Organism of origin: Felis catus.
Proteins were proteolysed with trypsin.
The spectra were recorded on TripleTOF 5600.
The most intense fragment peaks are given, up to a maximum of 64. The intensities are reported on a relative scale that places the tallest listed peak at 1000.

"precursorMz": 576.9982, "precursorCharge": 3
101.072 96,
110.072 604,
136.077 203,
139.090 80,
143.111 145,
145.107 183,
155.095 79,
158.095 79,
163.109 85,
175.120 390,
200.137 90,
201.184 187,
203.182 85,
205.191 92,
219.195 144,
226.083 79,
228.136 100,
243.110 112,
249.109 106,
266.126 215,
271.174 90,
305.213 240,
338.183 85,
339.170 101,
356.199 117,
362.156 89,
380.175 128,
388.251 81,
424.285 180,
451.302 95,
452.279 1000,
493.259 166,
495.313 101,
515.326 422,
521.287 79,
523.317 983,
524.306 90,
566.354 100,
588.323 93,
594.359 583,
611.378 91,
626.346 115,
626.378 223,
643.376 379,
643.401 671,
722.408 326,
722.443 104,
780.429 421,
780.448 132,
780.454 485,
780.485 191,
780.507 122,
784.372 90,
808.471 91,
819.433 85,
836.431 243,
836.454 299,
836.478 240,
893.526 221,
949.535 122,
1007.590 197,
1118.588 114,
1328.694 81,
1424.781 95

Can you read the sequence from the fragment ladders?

The precursor's neutral mass is 1727.973 Da, given m/z 576.9982 and charge 3+.

For the y series, read from the C-terminus and start from water plus a proton (19.018):
y1 175.120: +156.102 = R
y? 515.326: +340.206 = a gap that this step does not resolve
y? 643.401: +128.075 = Q
y? 780.448: +137.047 = H
y? 893.526: +113.078 = L/I
Subtract the last y ion from the whole peptide (MH+): 835.45 = a gap that this step does not resolve

Reading from the N-terminal end, the b series starts at a proton (1.007):
b1 452.279: +451.272 = F with the terminal +304.21
b2 523.317: +71.038 = A
b3 594.359: +71.042 = A
b4 722.408: +128.049 = Q
b5 836.454: +114.046 = N
b6 949.535: +113.081 = L/I
b? 1328.694: +379.159 = a gap that this step does not resolve
From the end of the b ladder to the whole peptide (MH+, less water): 382.28 = a gap that this step does not resolve

Joining the ladders at b 1328.694 and y 515.326: 114.03 = N
Joining the ladders at b 1328.694 and y 175.120: 226.17 = tentatively L/I + L/I

Partial sequence: [iTRAQ8plex]-FAAQNLHQN{226.17}R. Each L may be isoleucine.

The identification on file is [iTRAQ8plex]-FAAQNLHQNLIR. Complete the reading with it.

Gap 226.17 -> LI (226.168)
Its calculated mass is 1727.974 Da, and the precursor gives 1727.973.

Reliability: confident
Labelled peaks: Q immonium (101.072), H immonium (110.072), y1-NH3 (158.095), y1 (175.120), int(QN) (243.110), int(HQ) (266.126), y2-NH3 (271.174), intact tag (305.213), a1 (424.285), b1 (452.279), y4 (515.326), b2 (523.317), a3 (566.354), b3 (594.359), y5 (643.401), b4 (722.408), y6 (780.448), b5-NH3 (819.433), b5 (836.454), y7 (893.526), b6 (949.535), y8 (1007.590), y9-NH3 (1118.588), b9 (1328.694), b10-NH3 (1424.781)